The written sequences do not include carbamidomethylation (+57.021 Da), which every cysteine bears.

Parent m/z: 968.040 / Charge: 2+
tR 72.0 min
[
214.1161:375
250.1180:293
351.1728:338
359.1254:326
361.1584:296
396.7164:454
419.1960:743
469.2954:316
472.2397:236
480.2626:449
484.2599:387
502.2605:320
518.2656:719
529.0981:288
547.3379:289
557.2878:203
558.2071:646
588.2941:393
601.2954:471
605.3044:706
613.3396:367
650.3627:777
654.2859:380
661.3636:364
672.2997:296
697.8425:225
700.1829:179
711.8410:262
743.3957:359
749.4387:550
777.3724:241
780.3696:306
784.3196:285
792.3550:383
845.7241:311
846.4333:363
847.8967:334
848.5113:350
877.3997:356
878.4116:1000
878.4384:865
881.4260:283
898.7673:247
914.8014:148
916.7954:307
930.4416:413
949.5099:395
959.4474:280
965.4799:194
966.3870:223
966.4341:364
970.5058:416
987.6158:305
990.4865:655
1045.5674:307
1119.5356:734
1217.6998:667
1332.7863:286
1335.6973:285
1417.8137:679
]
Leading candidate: SLM[Oxidation]AVSIGAAAVVVGLAAYR, good, 90%
Chemical formula: C86H147N23O25S; Backbone bonds with an ion: 9 of 19; Measured neutral mass: 1934.065 Da; Order not shown by the fragments: S1-A4, G8-A9, A10-V12, G15-L16, A17-R20
Matched peaks:
b4	419.20
y4	480.26
b5	518.27
b6	605.30
y6	650.36
y7	749.44
b9	846.43
y8	848.51
b11-18	970.51
y13	1217.70
y15	1417.81

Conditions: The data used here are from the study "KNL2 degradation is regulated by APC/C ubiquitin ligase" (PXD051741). Organism: Arabidopsis thaliana. Experimental condition: extract: IgG bead affinity purification, in-gel tryptic digest. Peptides were generated by digestion with trypsin. Which instrument? maXis.